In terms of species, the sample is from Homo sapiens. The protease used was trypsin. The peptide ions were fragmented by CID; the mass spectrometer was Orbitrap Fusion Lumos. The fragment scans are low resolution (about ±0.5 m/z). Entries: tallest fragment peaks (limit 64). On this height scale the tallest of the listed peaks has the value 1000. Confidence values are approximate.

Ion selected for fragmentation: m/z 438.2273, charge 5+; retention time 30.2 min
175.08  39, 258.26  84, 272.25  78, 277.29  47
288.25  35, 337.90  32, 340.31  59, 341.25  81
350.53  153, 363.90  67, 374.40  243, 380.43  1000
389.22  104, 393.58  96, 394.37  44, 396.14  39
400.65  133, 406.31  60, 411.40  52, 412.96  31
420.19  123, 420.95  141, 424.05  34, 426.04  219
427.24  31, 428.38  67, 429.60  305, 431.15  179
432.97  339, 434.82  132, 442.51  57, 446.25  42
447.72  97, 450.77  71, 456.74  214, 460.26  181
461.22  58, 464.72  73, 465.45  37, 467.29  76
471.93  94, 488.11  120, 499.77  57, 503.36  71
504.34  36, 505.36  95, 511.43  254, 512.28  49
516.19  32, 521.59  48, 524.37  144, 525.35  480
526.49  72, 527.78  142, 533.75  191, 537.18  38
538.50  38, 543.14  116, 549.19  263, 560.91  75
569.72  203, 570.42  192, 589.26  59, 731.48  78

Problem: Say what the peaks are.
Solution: {"y1 +R": 175.08, "y2 +L": 288.25, "y3 +T": 389.22, "y4 +A": 460.26, "y5 +E": 589.26, "y8(2+) +SDH": 464.72, "y10(2+) +PI": 569.72, "y10(3+)": 380.43, "y11(3+) +H": 426.04, "y13(3+) +TH": 505.36, "y14(3+) +M": 549.19, "b1 +[TMTpro]-T": 406.31, "b5(2+)": 456.74, "b10(2+)": 731.48, "b10(3+)": 488.11, "b11(3+) +H": 533.75, "b6(2+) or b2-18": 525.35, "b2 or y14-18(3+)": 543.14, "precursor-18(5+)": 434.82, "y4 13C": 461.22}

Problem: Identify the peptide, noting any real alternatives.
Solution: [TMTpro]-THMTHHPISDHEATLR
Reliability: 0.99

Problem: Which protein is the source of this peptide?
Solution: HLA class I histocompatibility antigen, A alpha chain (HLA-A, P04439), residues 211 to 226 (not unique: other genes encoding it, 1).

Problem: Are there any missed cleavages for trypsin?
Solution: None were missed.

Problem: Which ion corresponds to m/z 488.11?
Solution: m/z 488.11 represents b10(3+), namely the first 10 residues (THMTHHPISD), charge 3+.

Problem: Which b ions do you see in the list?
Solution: b1, b5, b10 and b11.